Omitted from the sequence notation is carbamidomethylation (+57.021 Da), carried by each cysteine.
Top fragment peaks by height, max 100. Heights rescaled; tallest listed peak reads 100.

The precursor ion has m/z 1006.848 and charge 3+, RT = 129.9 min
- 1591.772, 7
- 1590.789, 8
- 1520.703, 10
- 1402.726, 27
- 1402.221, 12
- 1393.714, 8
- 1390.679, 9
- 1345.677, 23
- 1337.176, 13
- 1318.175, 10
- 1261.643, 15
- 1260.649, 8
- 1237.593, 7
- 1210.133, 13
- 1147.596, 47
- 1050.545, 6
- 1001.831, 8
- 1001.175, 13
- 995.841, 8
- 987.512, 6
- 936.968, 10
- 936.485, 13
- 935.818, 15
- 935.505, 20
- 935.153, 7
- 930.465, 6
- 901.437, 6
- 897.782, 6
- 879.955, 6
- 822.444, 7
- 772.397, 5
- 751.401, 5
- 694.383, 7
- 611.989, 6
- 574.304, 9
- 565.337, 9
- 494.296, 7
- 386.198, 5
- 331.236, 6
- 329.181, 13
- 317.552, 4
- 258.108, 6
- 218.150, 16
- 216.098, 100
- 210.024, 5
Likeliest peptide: SQIGNTESELKKLAEENPDLQEAYIAK, 0.99
Modifications: none; Bond coverage: 15 of 26; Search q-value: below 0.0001; Neutral mass: 3017.522 Da; Order taken from the database: S1-Q2, N5-L13, A14-E15, A26-K27
Marked peaks: 218.15: y2 | 331.24: y3 | 494.30: y4 | 565.34: y5 | 694.38: y6 | 822.44: y7 | 935.51: y8 | 1050.55: y9 | 1147.60: y10 | 574.30: y10++ | 1261.64: y11 | 1390.68: y12 | 1590.79: y14 | 1345.68: y24++ | 1402.22: y25++ | 935.15: y25+++ | 216.10: b2 | 329.18: b3 | 386.20: b4 | 936.49: b17++ | 1337.18: y24-NH3++ | 1393.71: y25-NH3++ | 1001.18: p-NH3+++ | 258.11: int(QE) | 1402.73: y25++ iso1

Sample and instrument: The study covers Homo sapiens and Mus musculus. The enzyme used for digestion was trypsin. The instrument used was Q Exactive.